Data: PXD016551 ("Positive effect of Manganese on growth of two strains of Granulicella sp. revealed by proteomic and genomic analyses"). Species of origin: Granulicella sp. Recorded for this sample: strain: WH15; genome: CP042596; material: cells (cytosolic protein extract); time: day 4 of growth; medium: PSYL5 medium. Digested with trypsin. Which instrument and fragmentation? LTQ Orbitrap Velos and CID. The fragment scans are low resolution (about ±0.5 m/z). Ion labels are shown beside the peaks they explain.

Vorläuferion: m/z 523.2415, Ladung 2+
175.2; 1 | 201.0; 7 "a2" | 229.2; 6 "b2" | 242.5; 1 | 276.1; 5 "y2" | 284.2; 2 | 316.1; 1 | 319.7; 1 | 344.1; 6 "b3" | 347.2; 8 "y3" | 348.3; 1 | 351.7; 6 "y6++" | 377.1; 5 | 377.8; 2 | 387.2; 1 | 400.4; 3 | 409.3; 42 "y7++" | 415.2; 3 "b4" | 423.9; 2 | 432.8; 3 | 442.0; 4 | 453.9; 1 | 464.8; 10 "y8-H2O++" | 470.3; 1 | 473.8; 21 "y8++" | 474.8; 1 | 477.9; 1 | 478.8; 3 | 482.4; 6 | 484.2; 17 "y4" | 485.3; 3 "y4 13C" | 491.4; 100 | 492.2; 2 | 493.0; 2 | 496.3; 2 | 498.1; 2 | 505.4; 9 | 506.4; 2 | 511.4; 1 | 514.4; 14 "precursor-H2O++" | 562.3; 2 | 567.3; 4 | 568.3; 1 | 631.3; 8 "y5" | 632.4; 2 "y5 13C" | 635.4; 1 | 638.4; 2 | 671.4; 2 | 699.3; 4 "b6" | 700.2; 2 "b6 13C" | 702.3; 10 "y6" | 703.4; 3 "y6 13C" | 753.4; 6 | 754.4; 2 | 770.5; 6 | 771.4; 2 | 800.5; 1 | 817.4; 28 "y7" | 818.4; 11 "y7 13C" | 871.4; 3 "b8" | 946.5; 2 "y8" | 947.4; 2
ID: VEDAM(+15.99)HATR
Match confidence: 99%
Elemental formula: C41H68N14O16S | Monoisotopic mass: 1044.4658 Da | Precursor mass error: +2.5 ppm